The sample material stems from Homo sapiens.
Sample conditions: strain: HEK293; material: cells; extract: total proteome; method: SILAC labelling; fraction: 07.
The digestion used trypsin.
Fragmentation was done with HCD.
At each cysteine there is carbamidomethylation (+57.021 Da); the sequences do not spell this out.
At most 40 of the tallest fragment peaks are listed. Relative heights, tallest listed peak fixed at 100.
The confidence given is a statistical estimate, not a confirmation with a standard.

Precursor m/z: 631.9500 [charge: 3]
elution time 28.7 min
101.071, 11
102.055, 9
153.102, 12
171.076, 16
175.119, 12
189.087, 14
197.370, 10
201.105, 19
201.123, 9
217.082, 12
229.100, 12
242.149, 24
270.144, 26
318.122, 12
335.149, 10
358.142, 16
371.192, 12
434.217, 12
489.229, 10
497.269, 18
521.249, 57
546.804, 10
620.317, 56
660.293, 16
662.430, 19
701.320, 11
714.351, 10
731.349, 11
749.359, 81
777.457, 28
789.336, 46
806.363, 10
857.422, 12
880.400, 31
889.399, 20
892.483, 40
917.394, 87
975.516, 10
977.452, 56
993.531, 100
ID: DTGRTEEQPMEVSVCR
Chance of being right: 0.99
Formula: C74H124N24O30S2
Calculated mass: 1892.8357 Da
Error: -4.0 ppm
Explained intensity: 62%
Protein: Condensin-2 complex subunit H2 (NCAPH2, Q6IBW4)
Residues: 216-231
Protein's organism: Homo sapiens
Residues the ladder does not order: D1-T2, G3-E6
Peak assignments:
m/z 101.071: imm Q
m/z 102.055: imm E
m/z 175.119: y(1)
m/z 189.087: a(2)
m/z 201.105: internal-PM-CO
m/z 217.082: b(2)
m/z 229.100: internal-PM
m/z 318.122: y(2)-NH3
m/z 335.149: y(2)
m/z 358.142: internal-PME
m/z 434.217: y(3)
m/z 489.229: y(8)++
m/z 521.249: y(4)
m/z 620.317: y(5)
m/z 660.293: b(6)
m/z 731.349: y(6)-H2O
m/z 749.359: y(6)
m/z 789.336: b(7)
m/z 880.400: y(7)
m/z 889.399: a(8)
m/z 917.394: b(8)
m/z 977.452: y(8)